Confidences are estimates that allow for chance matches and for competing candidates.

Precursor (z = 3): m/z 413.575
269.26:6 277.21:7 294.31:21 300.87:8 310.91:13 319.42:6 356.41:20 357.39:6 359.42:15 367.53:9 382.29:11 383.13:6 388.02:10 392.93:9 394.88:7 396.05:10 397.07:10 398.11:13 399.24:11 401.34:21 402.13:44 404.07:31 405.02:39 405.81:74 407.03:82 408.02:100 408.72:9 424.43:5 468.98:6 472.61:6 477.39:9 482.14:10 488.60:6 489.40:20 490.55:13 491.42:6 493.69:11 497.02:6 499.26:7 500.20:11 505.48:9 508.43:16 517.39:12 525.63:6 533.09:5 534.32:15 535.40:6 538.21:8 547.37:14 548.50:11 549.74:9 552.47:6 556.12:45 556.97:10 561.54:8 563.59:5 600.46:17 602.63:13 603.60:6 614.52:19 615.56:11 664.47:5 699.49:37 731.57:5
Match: KLEHELTQIK
Probability: 0.98
Could also be: nothing close
Formula: C55H95N15O17
Theoretical neutral mass: 1237.7030 Da
Intensity explained: 21%
Bonds covered: 4 of 9
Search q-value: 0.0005
Neutral mass: 1237.703 Da
Stretches of unproven order: L2-H4, T7-K10
Peak annotations:
* 319.42 = b5^2+
* 408.02 = parent-H2O^3+
* 489.40 = y4
* 508.43 = b4
* 556.12 = y9^2+
* 602.63 = y5
* 603.60 = y5 isotope
* 731.57 = y6

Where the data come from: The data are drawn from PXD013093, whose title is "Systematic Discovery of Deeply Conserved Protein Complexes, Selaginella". Biological source: Selaginella moellendorffii. The sample: run type: fraction series; material: green tissue; extract: native protein extract, size exclusion chromatography; fraction: SEC fraction 06. The enzyme used for digestion was trypsin. Acquired on Orbitrap Fusion Lumos. Fragment m/z values are accurate only to about 0.5.